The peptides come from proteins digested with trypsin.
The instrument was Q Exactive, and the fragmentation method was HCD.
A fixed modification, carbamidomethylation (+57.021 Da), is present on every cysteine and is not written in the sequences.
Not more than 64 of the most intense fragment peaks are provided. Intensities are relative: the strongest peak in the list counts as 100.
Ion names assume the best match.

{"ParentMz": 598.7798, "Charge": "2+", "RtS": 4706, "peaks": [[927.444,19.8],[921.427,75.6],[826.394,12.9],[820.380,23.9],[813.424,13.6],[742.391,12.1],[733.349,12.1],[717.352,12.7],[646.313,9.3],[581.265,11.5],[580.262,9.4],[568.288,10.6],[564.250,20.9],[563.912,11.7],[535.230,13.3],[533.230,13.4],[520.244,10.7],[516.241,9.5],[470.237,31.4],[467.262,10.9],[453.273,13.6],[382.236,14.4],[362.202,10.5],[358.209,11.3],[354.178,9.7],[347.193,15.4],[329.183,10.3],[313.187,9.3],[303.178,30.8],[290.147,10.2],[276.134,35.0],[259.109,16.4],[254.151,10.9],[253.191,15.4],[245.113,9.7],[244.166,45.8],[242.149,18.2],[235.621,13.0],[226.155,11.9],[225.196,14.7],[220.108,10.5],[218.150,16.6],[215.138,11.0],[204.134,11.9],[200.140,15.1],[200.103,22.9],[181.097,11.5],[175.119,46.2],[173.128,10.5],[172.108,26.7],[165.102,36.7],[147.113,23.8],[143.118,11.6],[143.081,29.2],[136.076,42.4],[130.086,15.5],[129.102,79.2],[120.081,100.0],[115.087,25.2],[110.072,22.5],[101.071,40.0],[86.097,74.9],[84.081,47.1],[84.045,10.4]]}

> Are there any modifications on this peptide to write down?
No, there is none to report.

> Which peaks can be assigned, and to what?
175.12 -> y1 +R, 290.15 -> y2 +D, 533.23 -> y4 +EN, 646.31 -> y5 +I, 733.35 -> y6 +S, 820.38 -> y7 +S, 921.43 -> y8 +T, 276.13 -> b2 +FQ, 516.24 -> y9-H2O²⁺, 259.11 -> b2-NH3, 84.05 -> E-H2O immonium, 86.10 -> L/I immonium, 101.07 -> Q immonium, 120.08 -> F immonium

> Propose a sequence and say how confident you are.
{"FQTSSIENDR": "high, 99%"}

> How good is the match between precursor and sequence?
m/z calculated: 598.7807. Resulting error: -1.6 ppm.

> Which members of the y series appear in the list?
y1, y2, y4, y5, y6, y7 and y8.

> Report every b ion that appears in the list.
b2.